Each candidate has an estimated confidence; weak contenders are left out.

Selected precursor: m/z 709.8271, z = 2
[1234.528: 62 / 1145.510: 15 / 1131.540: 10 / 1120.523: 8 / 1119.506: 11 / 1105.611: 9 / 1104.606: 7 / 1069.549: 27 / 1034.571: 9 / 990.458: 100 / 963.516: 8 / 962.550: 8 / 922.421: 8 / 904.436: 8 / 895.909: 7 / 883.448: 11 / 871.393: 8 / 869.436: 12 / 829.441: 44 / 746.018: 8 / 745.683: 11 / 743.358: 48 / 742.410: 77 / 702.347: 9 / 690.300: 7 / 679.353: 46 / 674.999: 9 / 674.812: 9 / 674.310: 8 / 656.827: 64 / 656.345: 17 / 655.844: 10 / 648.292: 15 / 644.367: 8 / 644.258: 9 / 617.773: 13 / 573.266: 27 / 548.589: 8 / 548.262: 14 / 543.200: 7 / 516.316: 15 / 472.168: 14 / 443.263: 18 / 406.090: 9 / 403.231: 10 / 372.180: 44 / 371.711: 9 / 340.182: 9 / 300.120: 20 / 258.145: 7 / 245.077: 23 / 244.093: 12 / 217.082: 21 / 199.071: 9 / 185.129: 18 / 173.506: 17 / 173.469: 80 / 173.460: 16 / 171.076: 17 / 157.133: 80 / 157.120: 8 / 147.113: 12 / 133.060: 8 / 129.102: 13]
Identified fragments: 129.102 is y1-H2O | 147.113 is y1 | 157.133 is a2 | 185.129 is b2 | 258.145 is y2-NH3 | 371.711 is y6^2+ | 403.231 is y3 | 406.090 is int(N[Deamidated]EC[Carboxymethyl]) | 516.316 is y4 | 617.773 is y10^2+ | 674.310 is y11^2+ | 674.812 is y11^2+ isotope | 742.410 is y6 | 829.441 is y7 | 990.458 is y8 | 1119.506 is y9 | 1234.528 is y10
Possible sequences:
1. ALN[Deamidated]EC[Carboxymethyl]SPELQQK [99%]
PTMs: deamidation on N3 and carboxymethylation on C5
Chemical formula: C58H95N15O24S
Calculated monoisotopic mass: 1417.6395 Da
Explained intensity: 39%
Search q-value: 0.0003
Precursor neutral mass: 1417.640 Da

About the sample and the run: The sample was obtained from Sus scrofa. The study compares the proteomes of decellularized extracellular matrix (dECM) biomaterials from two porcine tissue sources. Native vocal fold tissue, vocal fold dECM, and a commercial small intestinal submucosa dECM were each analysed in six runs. The proteins had been digested by trypsin. Acquisition instrument: Orbitrap Fusion.